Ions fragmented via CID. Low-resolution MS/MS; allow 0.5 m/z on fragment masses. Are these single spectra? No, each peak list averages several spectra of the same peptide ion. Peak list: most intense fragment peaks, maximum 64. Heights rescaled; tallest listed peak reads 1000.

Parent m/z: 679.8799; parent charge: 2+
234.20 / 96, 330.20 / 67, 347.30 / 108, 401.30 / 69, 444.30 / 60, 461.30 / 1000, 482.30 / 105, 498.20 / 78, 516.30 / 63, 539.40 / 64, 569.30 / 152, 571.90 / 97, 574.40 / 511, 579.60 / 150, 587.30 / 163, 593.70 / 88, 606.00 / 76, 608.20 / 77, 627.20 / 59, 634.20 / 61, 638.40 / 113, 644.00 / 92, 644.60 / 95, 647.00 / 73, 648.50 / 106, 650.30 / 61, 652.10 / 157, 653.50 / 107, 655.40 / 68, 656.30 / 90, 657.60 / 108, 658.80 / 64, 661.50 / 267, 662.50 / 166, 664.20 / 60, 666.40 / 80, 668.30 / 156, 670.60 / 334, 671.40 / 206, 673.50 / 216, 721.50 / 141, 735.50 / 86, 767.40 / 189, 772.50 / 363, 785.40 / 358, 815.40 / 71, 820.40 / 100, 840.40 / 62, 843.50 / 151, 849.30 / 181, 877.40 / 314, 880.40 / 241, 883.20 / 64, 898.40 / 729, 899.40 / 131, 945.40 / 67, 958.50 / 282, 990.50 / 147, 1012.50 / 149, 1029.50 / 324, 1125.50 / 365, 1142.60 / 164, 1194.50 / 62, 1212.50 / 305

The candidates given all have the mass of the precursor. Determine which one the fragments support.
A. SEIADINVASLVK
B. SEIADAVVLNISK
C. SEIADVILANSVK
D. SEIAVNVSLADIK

Selected: B, SEIADAVVLNISK.

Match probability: 0.99
Fragment assignments: 234.20 = y2 | 347.30 = y3 | 461.30 = y4 | 574.40 = y5 | 673.50 = y6 | 772.50 = y7 | 843.50 = y8 | 958.50 = y9 | 1029.50 = y10 | 1142.60 = y11 | 571.90 = y11²⁺ | 401.30 = b4 | 516.30 = b5 | 587.30 = b6 | 785.40 = b8 | 898.40 = b9 | 1012.50 = b10 | 1125.50 = b11 | 1212.50 = b12 | 444.30 = y4-NH3 | 655.40 = y6-H2O | 656.30 = y6-NH3 | 498.20 = b5-H2O | 569.30 = b6-H2O | 668.30 = b7-H2O | 767.40 = b8-H2O | 880.40 = b9-H2O | 1194.50 = b12-H2O | 670.60 = prec-H2O²⁺ | 899.40 = b9+i